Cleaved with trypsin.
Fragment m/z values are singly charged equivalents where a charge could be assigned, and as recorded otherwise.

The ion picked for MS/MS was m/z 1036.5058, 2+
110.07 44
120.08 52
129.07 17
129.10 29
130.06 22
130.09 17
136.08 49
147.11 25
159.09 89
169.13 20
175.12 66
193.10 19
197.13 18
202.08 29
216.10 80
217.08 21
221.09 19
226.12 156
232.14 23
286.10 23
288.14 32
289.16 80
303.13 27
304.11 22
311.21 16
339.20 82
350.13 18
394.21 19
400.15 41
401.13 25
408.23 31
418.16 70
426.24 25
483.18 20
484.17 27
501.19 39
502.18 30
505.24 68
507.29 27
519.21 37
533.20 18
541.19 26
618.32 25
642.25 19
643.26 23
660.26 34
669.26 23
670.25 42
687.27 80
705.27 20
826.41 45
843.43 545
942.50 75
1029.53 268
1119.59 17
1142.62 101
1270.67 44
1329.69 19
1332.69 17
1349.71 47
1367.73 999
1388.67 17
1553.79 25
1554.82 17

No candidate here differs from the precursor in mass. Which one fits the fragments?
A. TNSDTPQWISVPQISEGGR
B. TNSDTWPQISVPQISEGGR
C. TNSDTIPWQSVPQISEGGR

B
Matched b and y ions: 14 for A, 16 for B and 13 for C.

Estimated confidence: 99%
Fragment assignments:
  159.09 immonium W
  169.13 internal-VP-28
  175.12 y1
  197.13 internal-VP
  202.08 internal-NS
  216.10 b2
  217.08 internal-DT
  226.12 internal-PQ
  232.14 y2
  286.10 b3-17
  288.14 internal-TW
  289.16 y3
  303.13 b3
  304.11 internal-SDT
  339.20 internal-PQI
  400.15 b4-18
  401.13 b4-17
  418.16 b4
  426.24 internal-PQIS
  501.19 b5-18
  502.18 b5-17
  505.24 y5
  519.21 b5
  618.32 y6
  687.27 b6-18
  826.41 y8-17
  843.43 y8
  942.50 y9
  1029.53 y10
  1142.62 y11
  1270.67 y12
  1349.71 y13-18
  1367.73 y13
  1553.79 y14